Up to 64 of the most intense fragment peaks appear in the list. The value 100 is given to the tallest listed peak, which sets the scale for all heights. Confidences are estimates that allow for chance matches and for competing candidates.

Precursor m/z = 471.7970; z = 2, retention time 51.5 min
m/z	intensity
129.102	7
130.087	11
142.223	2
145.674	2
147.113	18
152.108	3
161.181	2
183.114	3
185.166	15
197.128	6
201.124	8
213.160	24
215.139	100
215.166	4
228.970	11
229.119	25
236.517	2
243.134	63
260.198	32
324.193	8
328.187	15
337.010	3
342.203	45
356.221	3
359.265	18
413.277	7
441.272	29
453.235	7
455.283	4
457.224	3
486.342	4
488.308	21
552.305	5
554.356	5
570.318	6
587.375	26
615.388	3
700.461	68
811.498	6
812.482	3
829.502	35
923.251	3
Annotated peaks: 147.113 -> y1 +K | 260.198 -> y2 +I | 359.265 -> y3 +V | 488.308 -> y4 +E | 587.375 -> y5 +V | 700.461 -> y6 +L | 829.502 -> y7 +E | 243.134 -> b2 +LE | 356.221 -> b3 +L | 455.283 -> b4 +V | 129.102 -> y1-H2O | 130.087 -> y1-NH3 | 811.498 -> y7-H2O | 812.482 -> y7-NH3 | 215.139 -> a2 | 185.166 -> internal-LV-CO | 201.124 -> internal-VE-CO | 213.160 -> internal-LV | 229.119 -> internal-VE | 324.193 -> internal-ELV-H2O | 328.187 -> internal-VEV | 342.203 -> internal-ELV | 441.272 -> internal-LVEV
Sequences that fit:
* LELVEVIK (secure, 99%)
Mass error: -0.3 ppm | Explained intensity: 88%

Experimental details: Experimental condition: organism: Metallosphaera javensis; material: whole cells; treatment: none (host monoculture). Proteolysis: trypsin. Fragment spectra were generated by HCD and measured on Orbitrap Exploris 480.